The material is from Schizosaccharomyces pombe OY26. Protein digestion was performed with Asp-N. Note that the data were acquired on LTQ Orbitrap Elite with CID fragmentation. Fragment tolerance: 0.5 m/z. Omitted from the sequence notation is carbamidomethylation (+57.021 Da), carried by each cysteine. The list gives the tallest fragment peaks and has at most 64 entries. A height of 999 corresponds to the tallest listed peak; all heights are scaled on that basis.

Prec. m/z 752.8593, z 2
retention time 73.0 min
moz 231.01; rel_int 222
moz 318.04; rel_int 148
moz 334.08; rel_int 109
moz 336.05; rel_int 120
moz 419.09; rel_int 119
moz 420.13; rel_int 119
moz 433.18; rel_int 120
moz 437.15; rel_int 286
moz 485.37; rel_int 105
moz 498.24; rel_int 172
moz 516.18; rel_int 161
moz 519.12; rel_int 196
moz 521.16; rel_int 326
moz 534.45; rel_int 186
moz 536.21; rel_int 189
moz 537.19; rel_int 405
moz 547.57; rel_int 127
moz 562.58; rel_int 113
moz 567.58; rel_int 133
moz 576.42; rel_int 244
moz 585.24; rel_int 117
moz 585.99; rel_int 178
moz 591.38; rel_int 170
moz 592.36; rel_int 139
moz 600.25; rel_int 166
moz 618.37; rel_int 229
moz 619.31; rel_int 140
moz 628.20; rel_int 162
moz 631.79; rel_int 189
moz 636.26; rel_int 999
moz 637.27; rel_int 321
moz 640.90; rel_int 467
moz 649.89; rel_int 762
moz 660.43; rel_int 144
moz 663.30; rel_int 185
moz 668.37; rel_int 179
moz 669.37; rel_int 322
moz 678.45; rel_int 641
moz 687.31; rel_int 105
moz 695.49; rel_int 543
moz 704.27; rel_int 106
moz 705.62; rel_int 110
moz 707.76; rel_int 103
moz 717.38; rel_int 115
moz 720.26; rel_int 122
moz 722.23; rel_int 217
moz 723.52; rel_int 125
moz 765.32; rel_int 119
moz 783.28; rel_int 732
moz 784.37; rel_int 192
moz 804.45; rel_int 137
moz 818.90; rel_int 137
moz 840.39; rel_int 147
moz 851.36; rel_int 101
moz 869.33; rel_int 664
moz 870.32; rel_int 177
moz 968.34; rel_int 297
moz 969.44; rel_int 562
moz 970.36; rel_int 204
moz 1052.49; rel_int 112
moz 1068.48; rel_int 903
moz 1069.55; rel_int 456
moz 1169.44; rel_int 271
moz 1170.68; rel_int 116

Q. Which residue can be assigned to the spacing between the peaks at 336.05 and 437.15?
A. The match is threonine (T): gap 101.10, residue mass 101.05.

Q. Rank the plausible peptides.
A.
- DGKHVVFGEVTEGM: 99%

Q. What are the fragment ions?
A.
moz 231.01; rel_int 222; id ?
moz 318.04; rel_int 148; id y3-H2O
moz 334.08; rel_int 109; id ?
moz 336.05; rel_int 120; id y3
moz 419.09; rel_int 119; id y4-H2O
moz 420.13; rel_int 119; id ?
moz 433.18; rel_int 120; id ?
moz 437.15; rel_int 286; id y4
moz 485.37; rel_int 105; id b9 2+
moz 498.24; rel_int 172; id ?
moz 516.18; rel_int 161; id ?
moz 519.12; rel_int 196; id b5-H2O or y5-NH3
moz 521.16; rel_int 326; id ?
moz 534.45; rel_int 186; id ?
moz 536.21; rel_int 189; id y5
moz 537.19; rel_int 405; id b5
moz 547.57; rel_int 127; id ?
moz 562.58; rel_int 113; id ?
moz 567.58; rel_int 133; id ?
moz 576.42; rel_int 244; id ?
moz 585.24; rel_int 117; id ?
moz 585.99; rel_int 178; id ?
moz 591.38; rel_int 170; id ?
moz 592.36; rel_int 139; id ?
moz 600.25; rel_int 166; id ?
moz 618.37; rel_int 229; id ?
moz 619.31; rel_int 140; id ?
moz 628.20; rel_int 162; id ?
moz 631.79; rel_int 189; id ?
moz 636.26; rel_int 999; id b6
moz 637.27; rel_int 321; id b6 13C
moz 640.90; rel_int 467; id ?
moz 649.89; rel_int 762; id b12 2+
moz 660.43; rel_int 144; id ?
moz 663.30; rel_int 185; id ?
moz 668.37; rel_int 179; id ?
moz 669.37; rel_int 322; id ?
moz 678.45; rel_int 641; id b13 2+
moz 687.31; rel_int 105; id ?
moz 695.49; rel_int 543; id y13 2+
moz 704.27; rel_int 106; id y7-H2O
moz 705.62; rel_int 110; id ?
moz 707.76; rel_int 103; id ?
moz 717.38; rel_int 115; id ?
moz 720.26; rel_int 122; id ?
moz 722.23; rel_int 217; id y7
moz 723.52; rel_int 125; id ?
moz 765.32; rel_int 119; id b7-H2O
moz 783.28; rel_int 732; id b7
moz 784.37; rel_int 192; id b7 13C
moz 804.45; rel_int 137; id ?
moz 818.90; rel_int 137; id ?
moz 840.39; rel_int 147; id b8
moz 851.36; rel_int 101; id ?
moz 869.33; rel_int 664; id y8
moz 870.32; rel_int 177; id y8 13C
moz 968.34; rel_int 297; id y9
moz 969.44; rel_int 562; id b9
moz 970.36; rel_int 204; id b9 13C
moz 1052.49; rel_int 112; id ?
moz 1068.48; rel_int 903; id b10
moz 1069.55; rel_int 456; id b10 13C
moz 1169.44; rel_int 271; id b11
moz 1170.68; rel_int 116; id ?

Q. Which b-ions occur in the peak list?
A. b5, b6, b7, b8, b9, b10, b11, b12 and b13.

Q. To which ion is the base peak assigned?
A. m/z 636.26: b6, the first 6 residues (DGKHVV), charge 1+.

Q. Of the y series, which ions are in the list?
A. y3, y4, y5, y7, y8, y9 and y13.

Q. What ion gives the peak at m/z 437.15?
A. What appears at m/z 437.15 is y4, namely the last 4 residues (TEGM), charge 1+.